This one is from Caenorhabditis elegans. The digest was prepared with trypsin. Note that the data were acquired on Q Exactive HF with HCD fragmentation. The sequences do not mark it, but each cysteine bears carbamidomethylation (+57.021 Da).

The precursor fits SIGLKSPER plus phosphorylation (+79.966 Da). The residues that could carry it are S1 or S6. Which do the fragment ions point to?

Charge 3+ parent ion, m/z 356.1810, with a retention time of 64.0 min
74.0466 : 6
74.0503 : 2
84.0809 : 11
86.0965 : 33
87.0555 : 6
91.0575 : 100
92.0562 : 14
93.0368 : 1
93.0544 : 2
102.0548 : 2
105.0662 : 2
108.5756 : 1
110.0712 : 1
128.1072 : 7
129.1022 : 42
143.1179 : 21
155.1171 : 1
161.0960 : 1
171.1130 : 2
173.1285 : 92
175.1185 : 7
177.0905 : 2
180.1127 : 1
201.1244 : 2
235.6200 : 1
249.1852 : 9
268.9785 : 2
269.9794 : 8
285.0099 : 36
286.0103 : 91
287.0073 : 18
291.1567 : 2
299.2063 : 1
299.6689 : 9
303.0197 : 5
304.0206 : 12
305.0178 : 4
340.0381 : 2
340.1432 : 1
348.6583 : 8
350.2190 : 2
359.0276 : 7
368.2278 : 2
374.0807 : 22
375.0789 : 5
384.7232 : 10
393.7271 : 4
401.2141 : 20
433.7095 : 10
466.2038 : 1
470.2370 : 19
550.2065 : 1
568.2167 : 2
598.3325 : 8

The modified residue is S6: SIGLKS[+79.9663]PER. Putting the modification on S6 matches y(5)(2+) at 348.6583, y(7)(2+) at 433.7095 and y(4) at 568.2167; putting it on S1 does not.

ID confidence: 99%
Labelled peaks:
- 175.1185: y(1)
- 401.2141: y(3)
- 568.2167: y(4)
- 348.6583: y(5)(2+)
- 433.7095: y(7)(2+)
- 201.1244: b(2)
- 470.2370: y(4)-H3PO4
- 550.2065: y(4)-H2O
- 235.6200: y(4)-H3PO4(2+)
- 598.3325: y(5)-H3PO4
- 299.6689: y(5)-H3PO4(2+)
- 340.1432: y(5)-NH3(2+)
- 384.7232: y(7)-H3PO4(2+)
- 173.1285: a(2)
- 299.2063: internal-GLK
- 466.2038: internal-GLKS[+79.9663]
- 84.0809: immonium K-NH3
- 86.0965: immonium L/I
- 102.0548: immonium E